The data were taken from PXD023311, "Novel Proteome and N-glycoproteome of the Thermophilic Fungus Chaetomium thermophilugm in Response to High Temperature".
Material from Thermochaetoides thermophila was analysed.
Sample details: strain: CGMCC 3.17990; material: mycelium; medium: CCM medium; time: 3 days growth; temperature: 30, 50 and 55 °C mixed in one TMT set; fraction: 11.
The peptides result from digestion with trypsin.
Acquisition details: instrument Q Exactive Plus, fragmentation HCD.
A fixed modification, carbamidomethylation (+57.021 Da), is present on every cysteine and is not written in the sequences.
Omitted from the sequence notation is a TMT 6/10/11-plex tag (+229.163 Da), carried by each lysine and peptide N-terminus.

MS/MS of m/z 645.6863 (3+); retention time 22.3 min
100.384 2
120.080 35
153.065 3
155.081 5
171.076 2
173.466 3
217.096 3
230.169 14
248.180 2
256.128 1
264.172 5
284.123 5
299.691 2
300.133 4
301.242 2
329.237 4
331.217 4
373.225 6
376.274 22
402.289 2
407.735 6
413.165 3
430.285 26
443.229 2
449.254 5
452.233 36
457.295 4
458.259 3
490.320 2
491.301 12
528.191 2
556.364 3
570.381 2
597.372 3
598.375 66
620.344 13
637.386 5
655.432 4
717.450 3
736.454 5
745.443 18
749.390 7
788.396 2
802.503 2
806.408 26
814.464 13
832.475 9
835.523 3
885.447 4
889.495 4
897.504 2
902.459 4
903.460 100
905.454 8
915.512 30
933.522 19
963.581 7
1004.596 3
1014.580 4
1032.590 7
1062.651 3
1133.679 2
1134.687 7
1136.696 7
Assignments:
* 376.274 = y1
* 491.301 = y2
* 620.344 = y3
* 749.390 = y4
* 806.408 = y5
* 903.460 = y6
* 452.233 = y6++
* 331.217 = b1
* 430.285 = b2
* 598.375 = b4
* 745.443 = b5
* 832.475 = b6
* 933.522 = b7
* 1032.590 = b8
* 788.396 = y5-H2O
* 885.447 = y6-H2O
* 443.229 = y6-H2O++
* 814.464 = b6-H2O
* 915.512 = b7-H2O
* 1014.580 = b8-H2O
* 402.289 = a2
* 570.381 = a4
* 717.450 = a5
* 1004.596 = a8
* 155.081 = internal-PG
* 284.123 = internal-PGE
* 413.165 = internal-PGEE
* 528.191 = internal-PGEED
* 120.080 = immonium F
* 230.169 = intact tag
ID: TVPAFSTVPGEEDK
Estimated probability: 99%
Alternatives: none in contention
Modified residues: only the fixed ones | Calculated monoisotopic mass: 1934.0403 Da | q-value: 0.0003 | Source protein: Dihydrolipoamide acetyltransferase component of pyruvate dehydrogenase complex (CTHT_0009610, G0S0D3) | Position in protein: 454-467 | Species: Chaetomium thermophilum | Order not shown by the fragments: P3-A4
Likely also present: VQVVFNK (2+), giving b2 457.295, y2 490.320, b3 556.364, y3 637.386, b4 655.432, y4 736.454, b5 802.503, y5 835.523, y6 963.581